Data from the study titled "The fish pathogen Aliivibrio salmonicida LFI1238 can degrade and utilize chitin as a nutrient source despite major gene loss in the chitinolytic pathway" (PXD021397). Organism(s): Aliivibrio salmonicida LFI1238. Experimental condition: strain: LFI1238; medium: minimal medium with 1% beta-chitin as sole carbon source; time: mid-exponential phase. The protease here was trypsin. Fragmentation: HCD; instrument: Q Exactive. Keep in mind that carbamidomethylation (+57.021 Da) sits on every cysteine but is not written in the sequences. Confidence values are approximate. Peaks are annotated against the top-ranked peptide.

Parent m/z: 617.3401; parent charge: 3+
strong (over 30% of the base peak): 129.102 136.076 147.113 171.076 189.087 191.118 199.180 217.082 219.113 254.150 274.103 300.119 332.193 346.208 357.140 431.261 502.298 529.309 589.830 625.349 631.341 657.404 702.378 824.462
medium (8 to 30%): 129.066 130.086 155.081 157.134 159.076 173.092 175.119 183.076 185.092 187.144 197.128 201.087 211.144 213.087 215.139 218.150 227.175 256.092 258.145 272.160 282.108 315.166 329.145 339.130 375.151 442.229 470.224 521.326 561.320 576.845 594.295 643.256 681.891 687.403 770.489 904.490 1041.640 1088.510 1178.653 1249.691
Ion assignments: 129.102 -> y1-H2O; 130.086 -> y1-NH3; 147.113 -> y1; 189.087 -> a2; 217.082 -> b2; 254.150 -> int GTI-H2O; 256.092 -> b3-H2O; 258.145 -> y2-NH3; 272.160 -> int GTI; 274.103 -> b3; 346.208 -> y3; 357.140 -> b4-H2O; 375.151 -> b4; 470.224 -> b5-H2O; 561.320 -> y10^2; 589.830 -> y11^2; 625.349 -> y12^2; 681.891 -> y13^2; 687.403 -> y6; 824.462 -> y7; 1178.653 -> y11; 1249.691 -> y12
Sequence: TDGTILAGPSIHELVAQK [99%]
Modifications: none
Calculated mass: 1848.9945 Da
Explained intensity: 39%
Cleavages seen: 11 of 17
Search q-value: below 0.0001
Species: Aliivibrio salmonicida
Precursor neutral mass: 1848.998 Da
Residues the ladder does not order: T1-D2, P9-I11, E13-V15, A16-Q17
Further peaks fit a co-eluting peptide: AFESPDSLDDAAEAVNAK (3+), giving 218.150 -> y2; 219.113 -> b2; 332.193 -> y3; 431.261 -> y4; 502.298 -> y5; 631.341 -> y6; 702.378 -> y7